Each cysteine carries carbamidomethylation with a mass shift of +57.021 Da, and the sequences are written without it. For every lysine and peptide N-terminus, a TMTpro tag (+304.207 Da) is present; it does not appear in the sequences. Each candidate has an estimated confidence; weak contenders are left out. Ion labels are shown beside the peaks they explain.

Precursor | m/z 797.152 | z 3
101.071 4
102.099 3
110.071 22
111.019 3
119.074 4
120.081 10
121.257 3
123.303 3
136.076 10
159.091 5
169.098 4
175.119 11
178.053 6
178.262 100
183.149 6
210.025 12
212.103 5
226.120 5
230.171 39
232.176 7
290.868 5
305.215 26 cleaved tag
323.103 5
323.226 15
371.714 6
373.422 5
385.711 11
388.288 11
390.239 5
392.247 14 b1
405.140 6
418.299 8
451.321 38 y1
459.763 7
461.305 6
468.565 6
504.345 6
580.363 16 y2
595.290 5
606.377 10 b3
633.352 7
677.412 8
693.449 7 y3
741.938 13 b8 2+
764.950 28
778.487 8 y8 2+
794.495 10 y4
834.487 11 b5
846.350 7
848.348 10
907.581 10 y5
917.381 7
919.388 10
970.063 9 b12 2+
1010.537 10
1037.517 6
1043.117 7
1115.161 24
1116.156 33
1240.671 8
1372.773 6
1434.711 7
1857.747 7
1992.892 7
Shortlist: {"SLTLDTKDLTIEK": 0.99}
Intensity explained: 23%; Backbone bonds with an ion: 8 of 12; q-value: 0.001; Observed mass: 2388.434 Da; Residues the ladder does not order: L2-T3, L4-D5, T6-D8

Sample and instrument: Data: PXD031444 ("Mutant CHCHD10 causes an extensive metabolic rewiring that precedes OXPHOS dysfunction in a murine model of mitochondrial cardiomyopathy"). Taxonomy: Mus musculus. Recorded for this sample: material: heart. The sample was digested using trypsin. Measured on Orbitrap Fusion Lumos (HCD).